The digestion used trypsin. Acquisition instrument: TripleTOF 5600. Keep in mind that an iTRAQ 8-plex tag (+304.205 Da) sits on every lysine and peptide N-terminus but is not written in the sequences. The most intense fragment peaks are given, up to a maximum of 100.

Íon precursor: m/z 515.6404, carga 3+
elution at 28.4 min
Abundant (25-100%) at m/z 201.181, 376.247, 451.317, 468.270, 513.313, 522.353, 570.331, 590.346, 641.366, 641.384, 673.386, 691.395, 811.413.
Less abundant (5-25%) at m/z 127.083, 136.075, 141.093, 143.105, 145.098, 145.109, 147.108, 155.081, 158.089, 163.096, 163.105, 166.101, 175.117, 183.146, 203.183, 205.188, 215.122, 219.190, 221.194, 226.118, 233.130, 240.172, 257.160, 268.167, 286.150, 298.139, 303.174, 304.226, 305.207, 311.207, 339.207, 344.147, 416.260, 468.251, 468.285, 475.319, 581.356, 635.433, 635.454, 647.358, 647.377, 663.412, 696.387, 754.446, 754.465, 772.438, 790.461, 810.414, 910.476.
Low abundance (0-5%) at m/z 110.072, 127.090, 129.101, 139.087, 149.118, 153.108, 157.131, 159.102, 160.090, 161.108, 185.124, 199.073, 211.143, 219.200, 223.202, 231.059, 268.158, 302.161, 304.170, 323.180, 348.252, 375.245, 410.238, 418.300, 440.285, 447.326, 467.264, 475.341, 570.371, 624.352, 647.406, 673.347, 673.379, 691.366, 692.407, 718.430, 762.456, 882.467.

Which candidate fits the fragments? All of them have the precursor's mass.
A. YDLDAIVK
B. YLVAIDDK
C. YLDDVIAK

Answer: C

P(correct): 0.99
What each peak is:
  136.075 imm(Y)
  416.260 y5-H2O²⁺
  440.285 a1
  451.317 y1
  468.270 b1
  522.353 y2
  581.356 b2
  635.433 y3
  696.387 b3
  811.413 b4
  910.476 b5